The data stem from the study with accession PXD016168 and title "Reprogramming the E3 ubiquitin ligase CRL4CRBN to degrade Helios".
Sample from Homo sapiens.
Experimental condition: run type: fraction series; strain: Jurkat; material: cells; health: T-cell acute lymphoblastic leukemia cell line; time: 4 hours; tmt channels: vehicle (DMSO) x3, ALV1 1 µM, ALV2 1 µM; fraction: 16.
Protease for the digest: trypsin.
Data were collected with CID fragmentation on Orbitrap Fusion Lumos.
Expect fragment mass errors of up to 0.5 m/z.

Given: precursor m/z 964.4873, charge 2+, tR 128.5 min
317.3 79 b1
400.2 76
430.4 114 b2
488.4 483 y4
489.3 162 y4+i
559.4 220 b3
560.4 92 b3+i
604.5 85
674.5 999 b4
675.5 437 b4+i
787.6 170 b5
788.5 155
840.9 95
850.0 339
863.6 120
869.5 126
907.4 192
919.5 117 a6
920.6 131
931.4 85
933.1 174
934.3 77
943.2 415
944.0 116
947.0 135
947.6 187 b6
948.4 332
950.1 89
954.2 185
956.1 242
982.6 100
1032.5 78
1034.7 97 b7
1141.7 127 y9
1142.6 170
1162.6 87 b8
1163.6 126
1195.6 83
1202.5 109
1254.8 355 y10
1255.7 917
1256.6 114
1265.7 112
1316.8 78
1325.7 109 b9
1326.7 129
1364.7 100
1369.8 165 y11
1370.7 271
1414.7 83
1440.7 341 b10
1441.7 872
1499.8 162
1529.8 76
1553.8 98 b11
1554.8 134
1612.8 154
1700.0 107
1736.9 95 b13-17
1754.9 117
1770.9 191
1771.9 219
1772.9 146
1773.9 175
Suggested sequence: (+229.16)-SLEDLC(+57.02)SQYDLTVR
Match probability: 99%
PTMs: a TMT 6/10/11-plex tag on the N-terminus and carbamidomethylation on C6
Chemical formula: C79[13C]4H135N20[15N]O29S
Monoisotopic mass: 1926.9560 Da
Mass error: +2.1 ppm
Matched intensity: 36%
Cleavages seen: 11 of 13
Protein match: DNA-directed RNA polymerase III subunit RPC1 (POLR3A, O14802)
Residues: 878-891
Organism: Homo sapiens